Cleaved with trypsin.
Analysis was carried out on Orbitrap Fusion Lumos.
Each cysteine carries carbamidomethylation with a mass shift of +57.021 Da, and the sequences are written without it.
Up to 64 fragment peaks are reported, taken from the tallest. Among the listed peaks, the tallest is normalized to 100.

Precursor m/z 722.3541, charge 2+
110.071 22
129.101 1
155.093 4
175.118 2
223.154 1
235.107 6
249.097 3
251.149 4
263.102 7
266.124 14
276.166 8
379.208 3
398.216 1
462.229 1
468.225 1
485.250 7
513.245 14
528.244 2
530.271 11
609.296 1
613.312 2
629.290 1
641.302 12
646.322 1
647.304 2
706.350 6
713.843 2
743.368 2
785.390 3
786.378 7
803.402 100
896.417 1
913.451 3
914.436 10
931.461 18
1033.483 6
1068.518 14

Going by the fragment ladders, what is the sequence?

Converting the precursor at m/z 722.3541 (2+) to neutral mass gives 1442.694 Da.

y series, reading in from the C-terminus, initial value water plus a proton (19.018):
y1 175.118: +156.100 = R
y2 276.166: +101.048 = T
y? 462.229: +186.063 = a gap that could be W, or A + D, or E + G
y? 609.296: +147.067 = F
y? 706.350: +97.054 = P
y? 803.402: +97.052 = P
y? 931.461: +128.059 = Q
y? 1068.518: +137.057 = H
Step from the last y ion to MH+: 375.18 = an unread stretch

Starting from a proton (1.007), the b series reads from the N-terminus:
b2 263.102: +262.095 = a gap that could be D + F, or M + M
b4 513.245: +250.143 = a gap that could be H + L/I
b5 641.302: +128.057 = Q

The complement of y 1068.518 lies 113.09 from b 263.102: L/I

Sequence with mass gaps: [gap 262.095]LHQPPF[gap 186.063]TR. Leu and Ile weigh the same, so both are written L.

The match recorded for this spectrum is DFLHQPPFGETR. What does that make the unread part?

262.095: DF, 262.095 by calculation
186.063: GE, 186.064 by calculation
Whole peptide: calculated 1442.694 Da, measured 1442.694.

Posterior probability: 99%
Peaks accounted for: 175.118 = y(1), 276.166 = y(2), 462.229 = y(4), 609.296 = y(5), 706.350 = y(6), 803.402 = y(7), 931.461 = y(8), 1068.518 = y(9), 263.102 = b(2), 513.245 = b(4), 641.302 = b(5), 785.390 = y(7)-H2O, 786.378 = y(7)-NH3, 913.451 = y(8)-H2O, 914.436 = y(8)-NH3, 235.107 = a(2), 485.250 = a(4), 713.843 = precursor-NH3^2+, 223.154 = internal-LH-CO, 251.149 = internal-LH, 266.124 = internal-HQ, 379.208 = internal-LHQ, 398.216 = internal-FLH, 528.244 = internal-PPFGE, 629.290 = internal-PPFGET, 110.071 = Imm-H